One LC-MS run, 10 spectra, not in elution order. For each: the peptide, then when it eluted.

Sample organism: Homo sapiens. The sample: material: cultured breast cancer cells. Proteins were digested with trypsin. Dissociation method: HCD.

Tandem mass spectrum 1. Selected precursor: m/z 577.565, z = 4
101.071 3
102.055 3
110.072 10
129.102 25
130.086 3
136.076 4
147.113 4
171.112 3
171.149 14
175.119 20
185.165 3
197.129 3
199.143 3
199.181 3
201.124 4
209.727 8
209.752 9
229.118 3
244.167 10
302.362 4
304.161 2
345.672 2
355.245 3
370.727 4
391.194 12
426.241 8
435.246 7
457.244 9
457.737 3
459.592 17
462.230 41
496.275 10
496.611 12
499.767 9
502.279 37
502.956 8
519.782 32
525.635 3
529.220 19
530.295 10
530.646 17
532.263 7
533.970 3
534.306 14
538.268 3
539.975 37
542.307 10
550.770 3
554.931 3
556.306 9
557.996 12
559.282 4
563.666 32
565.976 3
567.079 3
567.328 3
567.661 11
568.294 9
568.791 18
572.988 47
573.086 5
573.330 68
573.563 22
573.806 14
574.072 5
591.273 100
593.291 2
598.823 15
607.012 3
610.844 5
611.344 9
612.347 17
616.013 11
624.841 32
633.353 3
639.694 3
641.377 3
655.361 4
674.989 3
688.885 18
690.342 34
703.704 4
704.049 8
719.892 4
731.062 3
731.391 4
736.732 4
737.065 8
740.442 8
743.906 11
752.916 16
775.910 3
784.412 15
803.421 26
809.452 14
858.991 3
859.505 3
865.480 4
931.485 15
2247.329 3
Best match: VVRQEKEELHKQLVEASER
Reliability: 99%
Ion assignments: y_1 175.119; y_2 304.161; y_3 391.194; y_4 462.230; y_5 591.273; y_6 690.342; y_6^2 345.672; y_7 803.421; y_8 931.485; y_9^2 530.295; y_10^2 598.823; y_11^2 655.361; y_12^2 719.892; y_13^2 784.412; y_14^3 565.976; y_17^3 703.704; y_18^3 736.732; b_2 199.143; b_3 355.245; b_5 612.347; b_6 740.442; b_6^2 370.727; b_7^2 435.246; b_8^2 499.767; b_9^2 556.306; b_10^2 624.841; b_11^2 688.885; b_11^3 459.592; b_12^2 752.916; b_12^3 502.279; b_13^2 809.452; b_13^3 539.975; b_14^2 858.991; b_14^3 572.988; b_15^3 616.013; b_16^3 639.694; y_8-18^2 457.244; y_8-17^2 457.737; b_7-18^2 426.241; b_12-18^2 743.906; a_2 171.149; int. VE-28 201.124; int. VE 229.118; int. RQEK 542.307; Imm-Q 101.071; Imm-E 102.055; Imm-H 110.072; y_18^3 M+1 737.065
Elution time: 40.7 minutes

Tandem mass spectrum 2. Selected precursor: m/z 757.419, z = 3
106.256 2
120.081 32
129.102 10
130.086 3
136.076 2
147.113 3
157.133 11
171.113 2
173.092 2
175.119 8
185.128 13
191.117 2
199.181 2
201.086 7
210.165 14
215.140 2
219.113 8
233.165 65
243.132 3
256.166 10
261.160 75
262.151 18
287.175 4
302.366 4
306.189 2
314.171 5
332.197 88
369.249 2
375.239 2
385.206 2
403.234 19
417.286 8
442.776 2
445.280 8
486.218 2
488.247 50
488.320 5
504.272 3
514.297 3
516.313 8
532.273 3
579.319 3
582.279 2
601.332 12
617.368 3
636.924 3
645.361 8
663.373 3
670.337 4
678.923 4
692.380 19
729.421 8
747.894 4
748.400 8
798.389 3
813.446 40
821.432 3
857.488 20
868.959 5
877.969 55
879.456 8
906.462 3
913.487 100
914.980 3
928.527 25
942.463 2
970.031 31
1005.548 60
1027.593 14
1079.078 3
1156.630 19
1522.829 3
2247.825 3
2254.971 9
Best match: LFALAELENIEVAGAKIPESR
Reliability: 99%
Ion assignments: y_1 175.119; y_2 262.151; y_4 488.247; y_5 601.332; y_6 729.421; y_8 857.488; y_9 928.527; y_10 1027.593; y_10^2 514.297; y_11 1156.630; y_13^2 692.380; y_15^2 813.446; y_16^2 877.969; y_17^2 913.487; y_18^2 970.031; y_19^2 1005.548; y_20^2 1079.078; b_2 261.160; b_3 332.197; b_4 445.280; b_5 516.313; b_6 645.361; y_14-18^2 747.894; y_14-17^2 748.400; y_16-18^2 868.959; a_2 233.165; a_4 417.286; a_5 488.320; a_6 617.368; int. AL-28 157.133; int. VA 171.113; int. AE-28 173.092; int. AL 185.128; int. FA-28 191.117; int. AE 201.086; int. EL-28 215.140; int. FA 219.113; int. EL 243.132; int. ALA 256.166; int. LAE 314.171; int. ALAE 385.206; int. FALA 403.234; int. ELEN 486.218; Imm-F 120.081
Elution time: 114.5 minutes

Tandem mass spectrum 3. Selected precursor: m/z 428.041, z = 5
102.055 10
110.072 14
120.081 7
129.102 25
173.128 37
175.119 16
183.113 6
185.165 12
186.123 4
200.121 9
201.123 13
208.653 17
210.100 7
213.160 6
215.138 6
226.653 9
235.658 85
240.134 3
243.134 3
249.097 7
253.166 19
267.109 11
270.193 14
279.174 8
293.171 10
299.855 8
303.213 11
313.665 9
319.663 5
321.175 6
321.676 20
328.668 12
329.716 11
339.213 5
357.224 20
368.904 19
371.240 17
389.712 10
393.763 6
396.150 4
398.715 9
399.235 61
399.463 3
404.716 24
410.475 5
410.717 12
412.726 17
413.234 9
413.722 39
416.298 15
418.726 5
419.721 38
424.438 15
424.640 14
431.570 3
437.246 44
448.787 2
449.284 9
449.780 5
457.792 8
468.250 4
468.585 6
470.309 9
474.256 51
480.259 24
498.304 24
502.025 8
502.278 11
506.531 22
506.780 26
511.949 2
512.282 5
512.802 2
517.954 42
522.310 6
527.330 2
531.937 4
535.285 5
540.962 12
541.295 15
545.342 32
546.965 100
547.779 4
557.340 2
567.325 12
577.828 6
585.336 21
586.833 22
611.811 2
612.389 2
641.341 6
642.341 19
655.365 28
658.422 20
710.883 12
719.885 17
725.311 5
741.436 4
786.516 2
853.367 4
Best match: LREVSLEHEEQKLELKR
Reliability: 99%
Ion assignments: y_1 175.119; y_2 303.213; y_3 416.298; y_3^2 208.653; y_4 545.342; y_5 658.422; y_5^2 329.716; y_6 786.516; y_6^2 393.763; y_7^2 457.792; y_8^2 522.310; y_9^2 586.833; y_10^2 655.365; y_10^3 437.246; y_11^2 719.885; y_11^3 480.259; y_12^3 517.954; y_13^3 546.965; b_2 270.193; b_3 399.235; b_3^2 200.121; b_4 498.304; b_5 585.336; b_5^2 293.171; b_10^2 611.811; y_4-18 527.330; y_7-18^2 448.787; y_7-17^2 449.284; y_9-18^2 577.828; y_11-18^2 710.883; b_2-17 253.166; b_5-18 567.325; b_8-17^2 474.256; a_3 371.240; a_4 470.309; a_5 557.340; precursor-18^5 424.438; precursor-17^5 424.640; int. SL-28 173.128; int. SL-18 183.113; int. SL 201.123; int. LE-28 215.138; int. LE 243.134; int. EH-18 249.097; int. EH 267.109; int. EHE 396.150; Imm-E 102.055; Imm-H 110.072
Elution time: 55.7 minutes

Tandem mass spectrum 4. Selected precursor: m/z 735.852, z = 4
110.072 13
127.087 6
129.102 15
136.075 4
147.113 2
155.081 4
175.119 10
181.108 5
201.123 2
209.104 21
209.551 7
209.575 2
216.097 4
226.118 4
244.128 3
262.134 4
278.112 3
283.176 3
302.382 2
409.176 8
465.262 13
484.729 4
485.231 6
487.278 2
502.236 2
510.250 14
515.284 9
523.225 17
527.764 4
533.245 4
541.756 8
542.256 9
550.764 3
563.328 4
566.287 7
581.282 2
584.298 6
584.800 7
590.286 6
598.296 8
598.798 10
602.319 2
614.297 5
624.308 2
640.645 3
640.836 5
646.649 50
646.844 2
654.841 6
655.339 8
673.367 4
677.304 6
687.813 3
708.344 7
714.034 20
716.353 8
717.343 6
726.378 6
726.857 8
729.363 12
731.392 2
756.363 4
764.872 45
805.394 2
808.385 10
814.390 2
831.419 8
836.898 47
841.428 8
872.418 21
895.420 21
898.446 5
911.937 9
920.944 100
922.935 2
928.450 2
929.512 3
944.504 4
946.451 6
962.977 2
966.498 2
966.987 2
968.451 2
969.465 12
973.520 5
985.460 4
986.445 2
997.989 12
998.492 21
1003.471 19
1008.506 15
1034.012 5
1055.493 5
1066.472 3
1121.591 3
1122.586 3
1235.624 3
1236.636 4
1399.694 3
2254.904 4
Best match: DKASLSQTDGPPAGSPGQDSDLRQELDR
Reliability: 98%
Ion assignments: y_1 175.119; y_7 929.512; y_7^2 465.262; y_9^2 566.287; y_12^2 716.353; y_13^2 764.872; y_13^3 510.250; y_14^2 808.385; y_15^2 836.898; y_16^2 872.418; y_17^2 920.944; y_17^3 614.297; y_18^2 969.465; y_18^3 646.649; y_19^2 997.989; y_20^2 1055.493; b_2 244.128; b_5 515.284; b_6 602.319; b_8 831.419; b_9 946.451; b_10 1003.471; b_10^2 502.236; b_11^2 550.764; y_13-17^2 756.363; y_17-18^2 911.937; b_2-18 226.118; b_6-18 584.298; b_8-17 814.390; b_9-18 928.450; b_10-18 985.460; b_10-17 986.445; b_11-18^2 541.756; b_11-17^2 542.256; b_12-18^2 590.286; int. GP-28 127.087; int. GP 155.081; int. SL 201.123; int. SQ 216.097; y_19^2 M+1 998.492
Elution time: 59.0 minutes

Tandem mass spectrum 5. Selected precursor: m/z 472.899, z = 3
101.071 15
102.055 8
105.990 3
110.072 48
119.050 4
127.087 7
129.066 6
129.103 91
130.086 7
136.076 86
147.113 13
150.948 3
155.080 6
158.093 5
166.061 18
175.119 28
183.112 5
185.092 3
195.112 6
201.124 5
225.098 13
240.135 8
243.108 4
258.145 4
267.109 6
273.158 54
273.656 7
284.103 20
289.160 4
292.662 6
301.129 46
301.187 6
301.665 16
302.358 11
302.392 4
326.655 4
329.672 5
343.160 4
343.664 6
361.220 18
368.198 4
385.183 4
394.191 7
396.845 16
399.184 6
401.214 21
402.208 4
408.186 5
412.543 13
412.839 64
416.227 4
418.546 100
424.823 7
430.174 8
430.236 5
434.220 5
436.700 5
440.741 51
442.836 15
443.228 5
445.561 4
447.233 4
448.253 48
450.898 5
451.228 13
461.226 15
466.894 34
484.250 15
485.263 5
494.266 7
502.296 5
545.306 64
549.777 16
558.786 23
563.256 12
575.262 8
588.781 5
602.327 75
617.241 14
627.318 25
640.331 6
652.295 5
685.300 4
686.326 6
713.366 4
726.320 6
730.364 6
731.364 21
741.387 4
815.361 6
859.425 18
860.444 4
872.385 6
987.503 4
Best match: YHEKGAEGPSSVR
Reliability: 99%
Ion assignments: y_1 175.119; y_3 361.220; y_4 448.253; y_5 545.306; y_5^2 273.158; y_6 602.327; y_6^2 301.665; y_7 731.364; y_9 859.425; y_10 987.503; y_10^2 494.266; y_11^2 558.786; y_12^2 627.318; y_12^3 418.546; b_2 301.129; b_3 430.174; b_6 686.326; b_6^2 343.664; b_7 815.361; b_7^2 408.186; b_8 872.385; b_8^2 436.700; y_1-17 158.093; y_4-18 430.236; y_6-18^2 292.662; y_7-18 713.366; y_10-18^2 485.263; y_11-18^2 549.777; b_7-18^2 399.184; b_11-18^2 563.256; precursor-18^3 466.894; int. GA-28 101.071; int. GP-28 127.087; int. GA 129.066; int. GP 155.080; int. PS 185.092; int. EK-18 240.135; int. EK 258.145; int. HE 267.109; Imm-E 102.055; Imm-H 110.072; Imm-Y 136.076
Elution time: 19.3 minutes

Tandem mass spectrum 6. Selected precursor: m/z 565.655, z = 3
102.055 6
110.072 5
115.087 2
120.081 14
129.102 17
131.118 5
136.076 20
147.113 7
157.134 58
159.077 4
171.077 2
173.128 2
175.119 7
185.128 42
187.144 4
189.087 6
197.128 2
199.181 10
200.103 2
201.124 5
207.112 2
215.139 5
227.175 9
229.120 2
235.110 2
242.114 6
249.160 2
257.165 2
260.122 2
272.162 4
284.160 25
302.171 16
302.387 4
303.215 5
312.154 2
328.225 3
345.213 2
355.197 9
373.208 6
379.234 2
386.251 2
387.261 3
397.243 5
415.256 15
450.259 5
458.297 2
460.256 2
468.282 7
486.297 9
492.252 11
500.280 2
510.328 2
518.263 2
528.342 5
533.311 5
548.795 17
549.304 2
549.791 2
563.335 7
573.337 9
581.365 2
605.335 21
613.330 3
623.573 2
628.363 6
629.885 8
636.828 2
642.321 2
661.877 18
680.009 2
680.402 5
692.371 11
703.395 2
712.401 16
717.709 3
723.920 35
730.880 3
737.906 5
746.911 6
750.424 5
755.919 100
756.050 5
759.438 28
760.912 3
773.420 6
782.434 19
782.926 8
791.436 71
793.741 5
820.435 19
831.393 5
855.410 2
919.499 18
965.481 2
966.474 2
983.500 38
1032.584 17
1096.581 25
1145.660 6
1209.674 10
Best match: IASTLLLYQELM(ox)RK
Reliability: 99%
Ion assignments: y_1 147.113; y_2 303.215; y_4 563.335; y_5 692.371; y_6 820.435; y_7 983.500; y_7^2 492.252; y_8 1096.581; y_8^2 548.795; y_9 1209.674; y_9^2 605.335; y_10^2 661.877; y_11^2 712.401; y_12^2 755.919; y_13^2 791.436; b_2 185.128; b_3 272.162; b_4 373.208; b_5 486.297; y_1-18 129.102; y_3-64 386.251; y_7-64 919.499; y_7-18 965.481; y_7-17 966.474; y_7-64^2 460.256; y_8-64 1032.584; y_9-64 1145.660; y_9-64^2 573.337; y_11-64^2 680.402; y_11-18^2 703.395; y_12-64^2 723.920; y_12-18^2 746.911; y_13-64^2 759.438; y_13-18^2 782.434; y_13-17^2 782.926; b_4-18 355.197; b_5-18 468.282; b_6-18 581.365; a_2 157.134; a_4 345.213; a_5 458.297; int. AS 159.077; int. ST-18 171.077; int. TL-28 187.144; int. ST 189.087; int. TL-18 197.128; int. LL-28 199.181; int. TL 215.139; int. LL 227.175; int. AST-18 242.114; int. AST 260.122; int. STL-18 284.160; int. STL 302.171; int. TLL 328.225; int. STLL 415.256; Imm-E 102.055; Imm-Y 136.076
Elution time: 90.3 minutes

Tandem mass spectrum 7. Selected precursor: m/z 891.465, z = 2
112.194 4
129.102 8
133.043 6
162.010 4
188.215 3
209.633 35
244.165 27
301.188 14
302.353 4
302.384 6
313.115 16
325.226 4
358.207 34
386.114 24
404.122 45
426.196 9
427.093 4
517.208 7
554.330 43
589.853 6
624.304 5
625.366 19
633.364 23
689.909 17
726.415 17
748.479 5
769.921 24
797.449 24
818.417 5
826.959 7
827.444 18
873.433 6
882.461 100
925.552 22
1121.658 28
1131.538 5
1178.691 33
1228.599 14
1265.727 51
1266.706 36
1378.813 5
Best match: ENC(cam)ISGPVKATAPVGGPK
Reliability: 99%
Ion assignments: y_2 244.165; y_3 301.188; y_4 358.207; y_6 554.330; y_7 625.366; y_8 726.415; y_9 797.449; y_10 925.552; y_12 1121.658; y_13 1178.691; y_13^2 589.853; y_14 1265.727; y_14^2 633.364; y_15 1378.813; y_15^2 689.909; y_16^2 769.921; y_17^2 826.959; b_3 404.122; b_4 517.208; b_12 1228.599; b_17^2 818.417; y_1-18 129.102; b_3-18 386.114; precursor-18^2 882.461; int. PVK 325.226; Imm-C(cam) 133.043
Elution time: 48.4 minutes

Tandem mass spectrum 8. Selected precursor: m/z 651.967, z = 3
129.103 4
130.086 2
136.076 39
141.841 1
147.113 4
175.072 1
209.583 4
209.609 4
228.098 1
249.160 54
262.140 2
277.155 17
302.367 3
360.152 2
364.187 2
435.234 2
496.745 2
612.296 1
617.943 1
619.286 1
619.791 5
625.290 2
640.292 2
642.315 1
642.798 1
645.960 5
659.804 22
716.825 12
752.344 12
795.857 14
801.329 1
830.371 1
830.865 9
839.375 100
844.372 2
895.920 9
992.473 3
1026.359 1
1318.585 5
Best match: YLSSANPNDNRTSSNADK
Reliability: 99%
Ion assignments: y_1 147.113; y_2 262.140; y_9 992.473; y_9^2 496.745; y_12^2 659.804; y_13^2 716.825; y_14^2 752.344; y_15^2 795.857; y_16^2 839.375; y_17^2 895.920; b_2 277.155; b_3 364.187; y_1-18 129.103; y_1-17 130.086; y_16-17^2 830.865; b_8-17 830.371; a_2 249.160; precursor-18^3 645.960; int. SS 175.072; int. SSAN 360.152; Imm-Y 136.076
Elution time: 25.2 minutes

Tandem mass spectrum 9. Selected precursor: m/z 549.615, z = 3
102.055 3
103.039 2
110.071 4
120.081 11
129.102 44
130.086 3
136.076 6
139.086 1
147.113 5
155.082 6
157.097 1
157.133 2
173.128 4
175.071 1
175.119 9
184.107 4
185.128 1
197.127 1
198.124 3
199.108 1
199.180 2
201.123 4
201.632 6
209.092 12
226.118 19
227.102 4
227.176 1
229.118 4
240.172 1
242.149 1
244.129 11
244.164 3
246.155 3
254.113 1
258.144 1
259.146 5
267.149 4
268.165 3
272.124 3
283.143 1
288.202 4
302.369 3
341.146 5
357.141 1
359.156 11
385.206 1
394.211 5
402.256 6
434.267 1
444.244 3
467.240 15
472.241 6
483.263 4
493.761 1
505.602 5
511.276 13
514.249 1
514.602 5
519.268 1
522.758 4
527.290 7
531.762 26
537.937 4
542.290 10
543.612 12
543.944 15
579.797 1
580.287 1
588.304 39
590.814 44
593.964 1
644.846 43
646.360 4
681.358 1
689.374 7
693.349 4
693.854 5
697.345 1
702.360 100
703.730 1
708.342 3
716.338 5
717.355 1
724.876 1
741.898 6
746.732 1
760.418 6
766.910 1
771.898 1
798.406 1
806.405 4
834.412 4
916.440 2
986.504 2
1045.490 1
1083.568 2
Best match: DKDLIESLSEDRAR
Reliability: 99%
Ion assignments: y_1 175.119; y_2 246.155; y_3 402.256; y_3^2 201.632; y_4^2 259.146; y_8^2 467.240; y_9^2 531.762; y_10^2 588.304; y_11^2 644.846; y_12^2 702.360; y_13^3 511.276; b_2 244.129; b_3 359.156; b_4 472.241; y_6-17 716.338; y_8-17 916.440; y_9-17 1045.490; y_9-18^2 522.758; y_12-18^2 693.349; b_2-18 226.118; b_2-17 227.102; b_3-18 341.146; b_6-17 697.345; a_4 444.244; precursor-18^3 543.612; precursor-17^3 543.944; int. SL-28 173.128; int. LI-28 199.180; int. SL 201.123; int. LI 227.176; int. DL 229.118; Imm-E 102.055; y_12-18^2 M+1 693.854
Elution time: 67.0 minutes

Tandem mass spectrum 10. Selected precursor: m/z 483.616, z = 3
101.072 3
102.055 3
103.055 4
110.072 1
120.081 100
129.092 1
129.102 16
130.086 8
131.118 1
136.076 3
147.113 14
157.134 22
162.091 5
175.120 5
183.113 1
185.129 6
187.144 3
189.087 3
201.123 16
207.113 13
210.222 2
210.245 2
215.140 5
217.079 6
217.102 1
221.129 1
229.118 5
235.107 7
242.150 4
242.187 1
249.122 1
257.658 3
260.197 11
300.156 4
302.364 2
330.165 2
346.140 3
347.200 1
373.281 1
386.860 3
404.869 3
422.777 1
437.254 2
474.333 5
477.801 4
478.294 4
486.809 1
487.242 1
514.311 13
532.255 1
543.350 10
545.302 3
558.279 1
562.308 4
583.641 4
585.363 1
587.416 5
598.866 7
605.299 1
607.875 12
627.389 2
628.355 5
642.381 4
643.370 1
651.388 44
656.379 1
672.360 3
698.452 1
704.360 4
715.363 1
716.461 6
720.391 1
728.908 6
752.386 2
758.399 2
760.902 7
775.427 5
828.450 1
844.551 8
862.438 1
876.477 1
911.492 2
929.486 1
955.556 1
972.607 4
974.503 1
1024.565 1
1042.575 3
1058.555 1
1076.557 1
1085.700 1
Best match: FSELQKELTIIK
Reliability: 99%
Ion assignments: y_1 147.113; y_2 260.197; y_3 373.281; y_3^2 187.144; y_4 474.333; y_5 587.416; y_6 716.461; y_7 844.551; y_7^2 422.777; y_8 972.607; y_8^2 486.809; y_9 1085.700; y_9^2 543.350; y_10^2 607.875; y_11^2 651.388; b_2 235.107; b_5 605.299; b_7 862.438; b_9 1076.557; y_1-18 129.102; y_1-17 130.086; y_2-18 242.187; y_6-18 698.452; y_8-18^2 477.801; y_8-17^2 478.294; y_10-18^2 598.866; y_11-18^2 642.381; b_3-18 346.140; b_9-18 1058.555; a_2 207.113; int. LT 215.140; int. LQ 242.150; int. SEL 330.165; Imm-Q 101.072; Imm-E 102.055; Imm-F 120.081
Likely also present: ALDLLDRM(ox)LTFNPNKR (4+, m/z 484.01): y_1 175.120; b_2 185.129; b_3 300.156; y_4 514.311; y_5 628.355; y_6 775.427
Elution time: 82.8 minutes